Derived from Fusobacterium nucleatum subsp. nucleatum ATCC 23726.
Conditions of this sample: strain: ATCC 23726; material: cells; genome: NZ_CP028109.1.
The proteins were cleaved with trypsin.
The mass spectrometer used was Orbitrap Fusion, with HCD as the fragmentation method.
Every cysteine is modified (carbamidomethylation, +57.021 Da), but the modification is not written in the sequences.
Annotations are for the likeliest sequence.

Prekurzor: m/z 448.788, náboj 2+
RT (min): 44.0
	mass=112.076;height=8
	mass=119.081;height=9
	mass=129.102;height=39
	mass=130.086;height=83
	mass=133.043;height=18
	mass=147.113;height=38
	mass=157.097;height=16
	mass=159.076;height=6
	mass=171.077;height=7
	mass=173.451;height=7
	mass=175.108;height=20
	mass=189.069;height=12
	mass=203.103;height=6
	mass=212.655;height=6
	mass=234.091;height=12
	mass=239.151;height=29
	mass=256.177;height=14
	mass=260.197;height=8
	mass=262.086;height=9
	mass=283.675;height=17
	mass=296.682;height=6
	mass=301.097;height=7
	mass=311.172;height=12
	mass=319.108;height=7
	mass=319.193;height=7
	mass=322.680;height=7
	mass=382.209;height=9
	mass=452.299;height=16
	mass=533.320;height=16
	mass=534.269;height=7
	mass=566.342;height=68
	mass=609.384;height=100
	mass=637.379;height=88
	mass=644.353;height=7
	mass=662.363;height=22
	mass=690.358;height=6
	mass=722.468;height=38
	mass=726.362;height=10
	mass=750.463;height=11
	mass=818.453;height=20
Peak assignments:
* 147.113 = y1 +K
* 260.197 = y2 +I
* 256.177 = b2 +VR
* 452.299 = b4 +PV
* 566.342 = b5 +N
* 283.675 = b5^2+
* 637.379 = b6 +A
* 319.193 = b6^2+
* 750.463 = b7 +I
* 129.102 = y1-H2O
* 130.086 = y1-NH3
* 239.151 = b2-NH3
* 609.384 = a6
* 722.468 = a7
* 311.172 = int PVN
* 382.209 = int PVNA
Suggested sequence: VRPVNAIK
Estimated probability: 98%
Modifications: none
Monoisotopic mass: 895.5603 Da
Protein match: Pyruvate synthase (nifJ, D5RD18)
Position in protein: 651-658
Species: Fusobacterium nucleatum
Neutral mass: 895.561 Da